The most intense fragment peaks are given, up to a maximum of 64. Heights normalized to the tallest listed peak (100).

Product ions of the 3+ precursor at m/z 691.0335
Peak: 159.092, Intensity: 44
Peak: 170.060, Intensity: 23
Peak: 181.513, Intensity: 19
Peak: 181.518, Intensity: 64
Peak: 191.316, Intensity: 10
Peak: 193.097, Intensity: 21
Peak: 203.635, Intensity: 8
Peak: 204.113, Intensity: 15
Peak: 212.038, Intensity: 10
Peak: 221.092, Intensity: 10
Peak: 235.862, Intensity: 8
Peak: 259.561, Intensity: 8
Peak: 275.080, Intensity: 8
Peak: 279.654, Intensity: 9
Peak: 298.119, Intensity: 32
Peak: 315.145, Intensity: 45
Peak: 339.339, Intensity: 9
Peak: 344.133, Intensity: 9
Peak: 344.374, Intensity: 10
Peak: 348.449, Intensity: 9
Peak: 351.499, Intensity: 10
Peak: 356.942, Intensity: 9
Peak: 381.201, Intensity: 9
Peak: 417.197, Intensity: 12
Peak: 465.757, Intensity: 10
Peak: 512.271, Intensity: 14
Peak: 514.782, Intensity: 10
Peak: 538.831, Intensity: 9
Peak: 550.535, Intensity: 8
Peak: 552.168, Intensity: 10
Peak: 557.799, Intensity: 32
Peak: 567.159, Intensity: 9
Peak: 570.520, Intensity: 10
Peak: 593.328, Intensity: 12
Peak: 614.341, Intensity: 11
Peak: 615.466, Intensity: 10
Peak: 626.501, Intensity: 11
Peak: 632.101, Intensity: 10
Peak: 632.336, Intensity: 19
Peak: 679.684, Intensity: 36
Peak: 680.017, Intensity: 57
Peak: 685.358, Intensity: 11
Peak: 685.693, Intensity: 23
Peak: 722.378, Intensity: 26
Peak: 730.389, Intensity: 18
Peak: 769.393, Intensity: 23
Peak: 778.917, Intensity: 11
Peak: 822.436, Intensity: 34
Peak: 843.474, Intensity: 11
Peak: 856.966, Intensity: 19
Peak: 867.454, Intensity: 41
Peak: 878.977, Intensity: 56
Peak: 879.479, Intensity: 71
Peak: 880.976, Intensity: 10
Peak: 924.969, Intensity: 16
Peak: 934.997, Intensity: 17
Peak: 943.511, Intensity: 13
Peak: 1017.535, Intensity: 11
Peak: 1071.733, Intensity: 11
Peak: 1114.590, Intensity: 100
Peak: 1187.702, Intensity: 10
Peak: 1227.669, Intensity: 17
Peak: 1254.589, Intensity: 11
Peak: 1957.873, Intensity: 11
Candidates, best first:
- WQLSLSELPSSLHGLFEK | almost certain, 99%
PTMs: none | Calculated mass: 2070.0786 Da | Error: +0.0 ppm | Intensity explained: 47% | Bond coverage: 11 of 17 | Observed mass: 2070.079 Da | Order not shown by the fragments: W1-Q2, S6-E7, G14-K18
Identified fragments:
- 1114.590: y10
- 879.479: y16(2+)+i
- 878.977: y16(2+)
- 315.145: b2
- 159.092: immonium W
- 822.436: y15(2+)
- 557.799: y10(2+)
- 298.119: b2-NH3
- 722.378: y13(2+)
- 685.693: precursor-NH3(3+)+i
- 730.389: y6
- 1227.669: y11
- 417.197: SLSE internal
- 593.328: y5
- 843.474: y7
- 778.917: y14(2+)
- 685.358: precursor-NH3(3+)
- 1017.535: y9
- 614.341: y11(2+)
- 465.757: y8(2+)

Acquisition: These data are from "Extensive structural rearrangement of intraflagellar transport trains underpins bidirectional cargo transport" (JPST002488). Taxonomy: Chlamydomonas reinhardtii. The enzyme used for digestion was trypsin. Spectra were acquired on Orbitrap Eclipse.